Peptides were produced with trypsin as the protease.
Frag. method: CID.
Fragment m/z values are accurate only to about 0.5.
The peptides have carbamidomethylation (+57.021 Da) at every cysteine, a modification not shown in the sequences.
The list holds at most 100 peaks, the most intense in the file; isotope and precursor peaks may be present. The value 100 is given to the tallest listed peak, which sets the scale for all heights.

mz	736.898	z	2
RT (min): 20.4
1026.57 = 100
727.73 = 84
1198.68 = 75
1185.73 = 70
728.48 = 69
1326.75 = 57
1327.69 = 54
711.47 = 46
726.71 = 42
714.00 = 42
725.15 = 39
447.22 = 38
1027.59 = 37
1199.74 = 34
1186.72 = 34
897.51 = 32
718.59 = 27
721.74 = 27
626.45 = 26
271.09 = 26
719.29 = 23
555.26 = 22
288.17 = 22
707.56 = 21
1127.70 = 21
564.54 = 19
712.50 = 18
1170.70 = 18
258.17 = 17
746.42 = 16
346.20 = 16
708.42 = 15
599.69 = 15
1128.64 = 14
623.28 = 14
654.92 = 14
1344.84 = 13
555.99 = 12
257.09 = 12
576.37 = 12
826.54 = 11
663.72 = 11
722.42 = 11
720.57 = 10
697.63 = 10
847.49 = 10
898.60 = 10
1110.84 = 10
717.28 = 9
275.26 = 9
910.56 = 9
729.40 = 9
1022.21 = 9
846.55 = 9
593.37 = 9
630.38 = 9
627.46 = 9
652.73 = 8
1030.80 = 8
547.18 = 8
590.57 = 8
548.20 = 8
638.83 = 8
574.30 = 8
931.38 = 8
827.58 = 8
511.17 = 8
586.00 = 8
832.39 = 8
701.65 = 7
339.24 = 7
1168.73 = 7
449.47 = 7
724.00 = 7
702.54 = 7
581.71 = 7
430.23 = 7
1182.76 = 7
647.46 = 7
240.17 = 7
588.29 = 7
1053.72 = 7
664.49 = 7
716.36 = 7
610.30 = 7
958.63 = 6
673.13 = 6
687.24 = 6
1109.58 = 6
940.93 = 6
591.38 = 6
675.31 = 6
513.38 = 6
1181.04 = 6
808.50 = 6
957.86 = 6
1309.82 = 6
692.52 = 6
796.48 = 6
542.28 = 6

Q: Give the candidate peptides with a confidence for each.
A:
1. MRPLQISAETAQK, near certain

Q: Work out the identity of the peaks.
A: [(275.26, "y2 +QK"), (346.20, "y3 +A"), (447.22, "y4 +T"), (576.37, "y5 +E"), (647.46, "y6 +A"), (847.49, "y8 +IS"), (1185.73, "y11 +PLQ"), (593.37, "y11++"), (288.17, "b2 +MR"), (626.45, "b5 +PLQ"), (826.54, "b7 +IS"), (897.51, "b8 +A"), (1026.57, "b9 +E"), (1127.70, "b10 +T"), (564.54, "b10++"), (1198.68, "b11 +A"), (1326.75, "b12 +Q"), (258.17, "y2-NH3"), (430.23, "y4-NH3"), (630.38, "y6-NH3"), (716.36, "y7-H2O"), (1168.73, "y11-NH3"), (271.09, "b2-NH3"), (722.42, "b6-NH3"), (808.50, "b7-H2O"), (1109.58, "b10-H2O"), (1309.82, "b12-NH3"), (1170.70, "a11"), (727.73, "precursor-H2O++"), (627.46, "b5 isotope"), (827.58, "b7 isotope"), (898.60, "b8 isotope"), (1027.59, "b9 isotope"), (1128.64, "b10 isotope"), (1186.72, "y11 isotope"), (1199.74, "b11 isotope"), (1327.69, "b12 isotope")]